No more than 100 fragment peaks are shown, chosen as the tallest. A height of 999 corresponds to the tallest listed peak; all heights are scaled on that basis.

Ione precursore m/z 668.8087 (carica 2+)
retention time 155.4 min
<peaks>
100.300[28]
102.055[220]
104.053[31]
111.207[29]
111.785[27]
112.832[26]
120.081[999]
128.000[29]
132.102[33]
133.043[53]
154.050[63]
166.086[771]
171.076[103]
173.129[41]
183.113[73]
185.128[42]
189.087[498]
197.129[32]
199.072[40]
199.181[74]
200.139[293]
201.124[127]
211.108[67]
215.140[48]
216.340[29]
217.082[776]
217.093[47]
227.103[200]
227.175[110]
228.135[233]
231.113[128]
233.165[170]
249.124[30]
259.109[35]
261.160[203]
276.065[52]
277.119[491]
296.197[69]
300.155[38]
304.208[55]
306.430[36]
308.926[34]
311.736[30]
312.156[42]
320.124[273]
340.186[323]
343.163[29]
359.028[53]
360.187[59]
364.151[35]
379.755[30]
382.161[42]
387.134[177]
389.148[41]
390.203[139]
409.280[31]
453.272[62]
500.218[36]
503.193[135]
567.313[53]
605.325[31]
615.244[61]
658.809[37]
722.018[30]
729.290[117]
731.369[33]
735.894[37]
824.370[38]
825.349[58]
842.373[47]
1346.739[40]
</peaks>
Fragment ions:
166.086 y_1 +F
382.161 y_3 +SE
228.135 b_2 +NL
343.163 b_3 +D
503.193 b_4 +C[Carbamidomethyl]
729.290 b_6 +PE
842.373 b_7 +L
277.119 y_2-H2O
364.151 y_3-H2O
211.108 b_2-NH3
824.370 b_7-H2O
825.349 b_7-NH3
200.139 a_2
340.186 PEL internal
387.134 C[Carbamidomethyl]PE internal
389.148 LDC[Carbamidomethyl] internal
453.272 PELI internal
500.218 C[Carbamidomethyl]PEL internal
102.055 imm. E
120.081 imm. F
133.043 imm. C(cam)
Leading candidate: NLDC[Carbamidomethyl]PELISEF
Conf.: confident
Modifications: carbamidomethylation on C4 | Molecular formula: C58H89N13O21S | Theoretical neutral mass: 1335.6017 Da | Error: +0.9 ppm | Intensity explained: 50% | Cleavages seen: 7 of 10 | From protein: Chromobox protein homolog 5 (CBX5, P45973) | Species: Homo sapiens | Precursor neutral mass: 1335.603 Da | Peptide ends: one end was not made by the enzyme | Residues the ladder does not order: N1-L2, P5-E6, S9-E10

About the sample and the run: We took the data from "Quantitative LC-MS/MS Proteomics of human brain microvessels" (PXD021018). In terms of species, the sample is from Homo sapiens. The sample: material: brain microvessels; extract: tryptic peptides (FASP). Enzyme used for proteolysis: trypsin. The instrument was Q Exactive HF, and the fragmentation method was HCD.